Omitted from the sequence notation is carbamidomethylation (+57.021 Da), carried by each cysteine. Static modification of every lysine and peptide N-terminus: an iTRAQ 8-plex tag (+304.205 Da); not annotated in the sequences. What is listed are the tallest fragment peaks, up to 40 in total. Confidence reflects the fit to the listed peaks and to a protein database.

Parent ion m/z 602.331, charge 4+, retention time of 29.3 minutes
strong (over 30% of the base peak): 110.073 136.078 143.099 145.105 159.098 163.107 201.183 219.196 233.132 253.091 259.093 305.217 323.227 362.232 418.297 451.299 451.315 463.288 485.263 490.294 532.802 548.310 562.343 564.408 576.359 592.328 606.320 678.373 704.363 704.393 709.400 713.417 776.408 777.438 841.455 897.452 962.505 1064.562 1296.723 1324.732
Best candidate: GTLHVHDFIIPYEEK
Confidence in the match: 0.99
Lower-ranked matches: none
Modified residues: only the fixed ones | Formula: C98[13C]14H172N26[15N]2O30 | Calculated monoisotopic mass: 2405.3205 Da | Intensity explained: 38% | Backbone bonds with an ion: 10 of 14 | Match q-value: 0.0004 | Residues whose order the peaks leave open: V5-D7, P11-Y12
Marked peaks: 110.073 (H immonium), 136.078 (Y immonium), 362.232 (b1), 451.315 (y1), 463.288 (b2), 485.263 (y5++), 532.802 (b7++), 562.343 (y2-H2O), 576.359 (b3), 606.320 (b8++), 709.400 (y3), 713.417 (b4), 1064.562 (b7), 1296.723 (a9), 1324.732 (b9)

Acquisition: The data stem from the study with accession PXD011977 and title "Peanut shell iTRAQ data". Biological source: Arachis hypogaea. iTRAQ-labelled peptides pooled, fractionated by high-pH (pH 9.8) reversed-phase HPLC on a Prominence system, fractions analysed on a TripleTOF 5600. Experimental condition: run type: fraction series; material: shell; extract: high-pH reversed-phase peptide fraction; itraq channels: mixed treatment conditions. Cleaved with trypsin. The data come from TripleTOF 5600.